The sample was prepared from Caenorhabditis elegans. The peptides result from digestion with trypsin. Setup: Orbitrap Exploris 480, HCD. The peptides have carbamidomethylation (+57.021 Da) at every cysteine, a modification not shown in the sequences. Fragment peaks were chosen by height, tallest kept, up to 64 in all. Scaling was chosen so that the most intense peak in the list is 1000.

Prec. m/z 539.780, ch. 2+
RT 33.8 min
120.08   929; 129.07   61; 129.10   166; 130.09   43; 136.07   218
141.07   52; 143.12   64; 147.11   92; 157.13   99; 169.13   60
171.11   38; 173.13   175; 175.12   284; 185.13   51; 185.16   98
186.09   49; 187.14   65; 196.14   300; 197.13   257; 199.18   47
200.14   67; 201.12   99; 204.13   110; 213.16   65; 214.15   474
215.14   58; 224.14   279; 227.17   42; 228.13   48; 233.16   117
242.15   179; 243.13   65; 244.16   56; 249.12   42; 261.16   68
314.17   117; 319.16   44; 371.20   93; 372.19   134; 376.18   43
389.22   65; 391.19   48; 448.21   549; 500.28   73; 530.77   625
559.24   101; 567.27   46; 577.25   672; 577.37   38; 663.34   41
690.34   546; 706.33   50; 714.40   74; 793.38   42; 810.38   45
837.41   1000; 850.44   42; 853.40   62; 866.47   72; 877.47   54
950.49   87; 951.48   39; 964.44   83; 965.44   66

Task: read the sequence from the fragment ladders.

Since the precursor at m/z 539.780 has charge 2+, its neutral mass is 1077.545 Da.

Start at 19.018 (water plus a proton) and follow the y series from the C-terminus:
y1 175.12: +156.10 = R
y3 391.19: +216.07 = a gap that may be D + T, or E + S (this step gives no order)
y4 448.21: +57.02 = G
y5 577.25: +129.04 = E
y6 690.34: +113.09 = L/I
y7 837.41: +147.07 = F
y8 950.49: +113.08 = L/I
Subtracting the last y ion from MH+: 128.06 = Q

b ladder, starting at 1.007 for a proton, read from the N-terminus:
b2 242.15: +241.14 = a gap that may be L/I + Q (this step gives no order)
b3 389.22: +147.07 = F

What the steps support is QLFLEG[gap 216.07]R; they leave the rest open. L is written for L/I.

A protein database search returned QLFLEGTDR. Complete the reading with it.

The gap of 216.07 is TD, calculated 216.075.
Total: 1077.545 Da calculated, 1077.545 Da from the precursor.

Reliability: 0.99
Annotation: Imm-F at 120.08, y1 at 175.12, a2 at 214.15, int. LE-CO at 215.14, b2-H2O at 224.14, int. LF-CO at 233.16, b2 at 242.15, int. LE at 243.13, int. LF at 261.16, b3-H2O at 371.20, b3-NH3 at 372.19, b3 at 389.22, y3 at 391.19, y4 at 448.21, prec-H2O^2 at 530.77, y5-H2O at 559.24, y5 at 577.25, y6 at 690.34, y7 at 837.41, y8 at 950.49